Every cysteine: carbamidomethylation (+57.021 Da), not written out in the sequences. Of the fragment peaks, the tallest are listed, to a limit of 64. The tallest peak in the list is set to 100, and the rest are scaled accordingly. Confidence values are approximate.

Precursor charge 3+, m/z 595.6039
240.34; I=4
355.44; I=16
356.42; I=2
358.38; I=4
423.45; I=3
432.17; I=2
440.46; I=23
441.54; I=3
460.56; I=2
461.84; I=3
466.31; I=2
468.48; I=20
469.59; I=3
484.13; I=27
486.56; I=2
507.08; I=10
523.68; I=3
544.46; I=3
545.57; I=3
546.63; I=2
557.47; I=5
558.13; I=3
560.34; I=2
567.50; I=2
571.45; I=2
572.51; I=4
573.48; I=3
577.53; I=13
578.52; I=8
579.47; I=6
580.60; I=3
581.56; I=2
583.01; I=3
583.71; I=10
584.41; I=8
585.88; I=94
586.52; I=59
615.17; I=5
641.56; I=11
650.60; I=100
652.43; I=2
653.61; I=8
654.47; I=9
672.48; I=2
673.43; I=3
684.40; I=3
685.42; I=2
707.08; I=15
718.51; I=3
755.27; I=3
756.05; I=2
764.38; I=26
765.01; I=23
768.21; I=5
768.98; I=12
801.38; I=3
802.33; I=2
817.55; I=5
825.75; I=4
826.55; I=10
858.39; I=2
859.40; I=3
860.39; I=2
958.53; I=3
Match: EQDLEGFGDEEGKFGK
Probability: 0.90
Calculated monoisotopic mass: 1783.7901 Da
Precursor error: -0.1 ppm
Bond coverage: 6 of 15
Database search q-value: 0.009
Protein match: C2 NT-type domain-containing protein (CHLRE_09g392655v5, A0A2K3DEA8)
Location: 173-188
Order not shown by the fragments: E1-Q2, G8-K16
Marked peaks:
mz,ion
484.13,y9++
557.47,y10++
585.88,y11++
615.17,b5
641.56,y12-H2O++
650.60,y12++
707.08,y13++
764.38,y14++
801.38,b7-H2O

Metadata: Species sampled: Chlamydomonas reinhardtii. Sample conditions: run type: fraction series; material: whole cells; fraction: 50. Protein cleavage by trypsin. Peptide fragmentation: CID. Fragment m/z values are accurate only to about 0.5.